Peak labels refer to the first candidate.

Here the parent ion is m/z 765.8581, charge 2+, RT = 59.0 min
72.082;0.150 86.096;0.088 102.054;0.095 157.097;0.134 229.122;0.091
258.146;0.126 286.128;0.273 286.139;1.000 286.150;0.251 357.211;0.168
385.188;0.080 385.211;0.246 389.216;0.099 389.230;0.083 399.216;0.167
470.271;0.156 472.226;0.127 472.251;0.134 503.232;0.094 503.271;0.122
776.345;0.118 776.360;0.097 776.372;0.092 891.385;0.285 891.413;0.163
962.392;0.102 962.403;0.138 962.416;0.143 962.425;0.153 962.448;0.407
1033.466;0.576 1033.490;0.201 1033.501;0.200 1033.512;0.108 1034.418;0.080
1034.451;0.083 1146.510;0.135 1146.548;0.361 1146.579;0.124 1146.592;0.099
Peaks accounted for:
mz,ion
72.082,imm V
86.096,imm L/I
102.054,imm E
157.097,b_2
258.146,a_3
286.139,b_3
357.211,a_4
385.211,b_4
389.216,y_3
503.271,y_4
776.372,y_6
891.385,y_7
962.425,y_8
1033.466,y_9
1146.548,y_10
Match: VGEVLAADSWNNQK
Confidence: 99%
Elemental formula: C66H103N19O23; Monoisotopic mass: 1529.7474 Da; Protein match: NAD(P)H dehydrogenase (Quinone) (Lreu_1552, A5VLS1); Location: 149-162; Taxon: Limosilactobacillus reuteri; Neutral mass: 1529.702 Da

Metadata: Conditions of this sample: organism: Lactobacillus reuteri; strain: ATCC 23272; material: cell pellet; time: 60 h growth; medium: MRS broth, anaerobic. Proteolytic enzyme: trypsin. Spectrometer: TripleTOF 5600.